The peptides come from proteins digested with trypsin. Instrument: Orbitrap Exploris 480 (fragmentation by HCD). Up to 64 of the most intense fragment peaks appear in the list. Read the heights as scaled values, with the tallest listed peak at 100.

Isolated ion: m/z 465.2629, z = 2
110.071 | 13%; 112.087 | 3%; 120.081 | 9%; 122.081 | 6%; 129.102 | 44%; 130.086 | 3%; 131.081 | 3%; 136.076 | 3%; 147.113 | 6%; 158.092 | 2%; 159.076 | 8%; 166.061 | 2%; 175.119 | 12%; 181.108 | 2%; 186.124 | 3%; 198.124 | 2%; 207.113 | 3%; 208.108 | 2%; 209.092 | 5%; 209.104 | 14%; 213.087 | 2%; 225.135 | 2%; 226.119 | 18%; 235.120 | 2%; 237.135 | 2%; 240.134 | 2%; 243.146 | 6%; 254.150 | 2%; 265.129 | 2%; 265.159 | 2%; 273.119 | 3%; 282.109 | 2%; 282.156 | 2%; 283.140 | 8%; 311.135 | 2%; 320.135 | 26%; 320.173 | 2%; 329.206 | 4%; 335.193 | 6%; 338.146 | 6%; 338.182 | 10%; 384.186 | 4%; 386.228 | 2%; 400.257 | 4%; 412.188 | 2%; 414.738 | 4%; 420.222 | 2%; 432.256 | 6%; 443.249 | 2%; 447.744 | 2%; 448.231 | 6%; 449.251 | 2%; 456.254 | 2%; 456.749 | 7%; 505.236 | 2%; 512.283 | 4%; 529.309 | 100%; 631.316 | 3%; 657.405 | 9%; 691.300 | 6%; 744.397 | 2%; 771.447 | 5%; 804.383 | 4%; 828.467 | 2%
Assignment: TGNKPGVTR
Match confidence: 99%
Lower-ranked matches: nothing close
Formula: C38H68N14O13 | Calculated mass: 928.5090 Da | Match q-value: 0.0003 | Protein's organism: Dehalobacter restrictus | Precursor neutral mass: 928.511 Da
Ions assigned: 112.087 = immonium R-NH3, 131.081 = a2, 158.092 = y1-NH3, 159.076 = b2, 175.119 = y1, 243.146 = int. NK, 254.150 = int. PGV, 265.159 = y5++, 273.119 = b3, 329.206 = y6++, 384.186 = b4-NH3, 386.228 = y7++, 414.738 = y8++, 432.256 = y4, 456.254 = precursor-H2O++, 456.749 = precursor-NH3++, 512.283 = y5-NH3, 529.309 = y5, 657.405 = y6, 771.447 = y7, 828.467 = y8